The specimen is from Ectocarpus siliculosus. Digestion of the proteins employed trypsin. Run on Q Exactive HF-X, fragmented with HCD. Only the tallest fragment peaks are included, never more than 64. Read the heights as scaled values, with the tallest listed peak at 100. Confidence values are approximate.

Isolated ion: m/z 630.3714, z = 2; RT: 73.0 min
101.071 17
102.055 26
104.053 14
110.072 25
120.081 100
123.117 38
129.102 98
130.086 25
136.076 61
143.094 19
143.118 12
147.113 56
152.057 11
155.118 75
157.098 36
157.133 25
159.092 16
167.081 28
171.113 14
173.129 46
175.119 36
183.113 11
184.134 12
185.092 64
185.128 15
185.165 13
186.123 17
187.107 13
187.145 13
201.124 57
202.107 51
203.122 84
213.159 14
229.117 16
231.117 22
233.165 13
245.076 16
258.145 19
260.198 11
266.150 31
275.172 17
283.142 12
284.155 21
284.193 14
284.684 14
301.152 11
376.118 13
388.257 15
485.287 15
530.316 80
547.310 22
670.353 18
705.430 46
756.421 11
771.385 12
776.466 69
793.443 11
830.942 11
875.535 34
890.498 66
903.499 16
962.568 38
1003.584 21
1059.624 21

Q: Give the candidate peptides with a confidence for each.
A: LSPSVAGFLLQK (high)

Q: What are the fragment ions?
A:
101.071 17 Imm-Q
102.055 26 ?
104.053 14 ?
110.072 25 ?
120.081 100 Imm-F
123.117 38 ?
129.102 98 y1-H2O
130.086 25 y1-NH3
136.076 61 ?
143.094 19 ?
143.118 12 ?
147.113 56 y1
152.057 11 ?
155.118 75 ?
157.098 36 ?
157.133 25 ?
159.092 16 ?
167.081 28 ?
171.113 14 ?
173.129 46 a2
175.119 36 ?
183.113 11 b2-H2O
184.134 12 ?
185.092 64 ?
185.128 15 ?
185.165 13 ?
186.123 17 ?
187.107 13 ?
187.145 13 ?
201.124 57 b2
202.107 51 ?
203.122 84 ?
213.159 14 ?
229.117 16 ?
231.117 22 ?
233.165 13 ?
245.076 16 ?
258.145 19 y2-NH3
260.198 11 ?
266.150 31 ?
275.172 17 y2
283.142 12 ?
284.155 21 ?
284.193 14 ?
284.684 14 ?
301.152 11 ?
376.118 13 ?
388.257 15 y3
485.287 15 ?
530.316 80 y10 2+
547.310 22 ?
670.353 18 ?
705.430 46 y6
756.421 11 ?
771.385 12 ?
776.466 69 y7
793.443 11 ?
830.942 11 ?
875.535 34 y8
890.498 66 ?
903.499 16 ?
962.568 38 y9
1003.584 21 ?
1059.624 21 y10

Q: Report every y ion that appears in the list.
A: y1, y2, y3, y6, y7, y8, y9 and y10.

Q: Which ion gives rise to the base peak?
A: The ion observed at m/z 120.081 is Imm-F. It represents the immonium ion of phenylalanine.

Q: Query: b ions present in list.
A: b2.

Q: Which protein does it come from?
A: Phosphoglycerate kinase (PGK, D8LEV5), residues 252 to 263 (not unique: other genes encoding it, 1).